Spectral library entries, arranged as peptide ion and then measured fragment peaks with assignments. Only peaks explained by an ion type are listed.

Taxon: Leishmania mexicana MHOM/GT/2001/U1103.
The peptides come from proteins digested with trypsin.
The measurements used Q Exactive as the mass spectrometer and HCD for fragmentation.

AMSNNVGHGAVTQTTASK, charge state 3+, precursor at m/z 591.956
185.092, 8 internal TT-H2O
195.089, 38 internal GH
202.082, 87 internal SN
203.103, 7 internal TT
212.102, 6 internal TQ-H2O
216.134, 19 y(2)-H2O
229.093, 19 internal NN
230.113, 31 internal TQ
234.145, 100 y(2)
252.108, 14 internal GHG
305.183, 46 y(3)
316.125, 51 internal SNN
323.145, 16 internal GHGA
365.192, 13 internal HGAV
389.203, 26 y(4)-NH3
406.229, 39 y(4)
415.193, 8 internal SNNV
507.281, 47 y(5)
550.785, 19 y(11)++
579.294, 7 y(12)++
618.312, 16 y(6)-NH3
635.338, 27 y(6)
718.367, 8 y(7)-H2O
734.361, 6 y(15)-NH3++
736.386, 57 y(7)
777.389, 21 y(16)-H2O++
786.389, 15 y(16)++
835.441, 23 y(8)
906.481, 35 y(9)
963.509, 87 y(10)
1100.569, 24 y(11)
1157.587, 55 y(12)
P(correct): 99%

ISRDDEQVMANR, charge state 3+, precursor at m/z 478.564
183.113, 4 b(2)-H2O
186.087, 4 internal AN
203.085, 4 internal MA
203.121, 6 internal VM-CO
231.116, 2 internal VM
272.135, 19 y(2)-NH3
289.161, 9 y(2)
343.172, 11 y(3)-NH3
357.225, 3 b(3)
359.167, 2 internal SRD
360.199, 52 y(3)
472.253, 4 b(4)
474.197, 30 internal SRDD
491.240, 100 y(4)
569.267, 4 b(5)-H2O
573.282, 4 y(5)-NH3
587.278, 52 b(5)
590.308, 42 y(5)
652.288, 3 y(11)-NH3++
688.324, 13 a(6)
698.308, 4 b(6)-H2O
701.339, 9 y(6)-NH3
716.321, 46 b(6)
816.384, 22 a(7)
826.367, 4 b(7)-H2O
827.344, 1 b(7)-NH3
844.378, 46 b(7)
915.450, 11 a(8)
943.447, 5 b(8)
1060.444, 2 y(9)-NH3
P(correct): 99%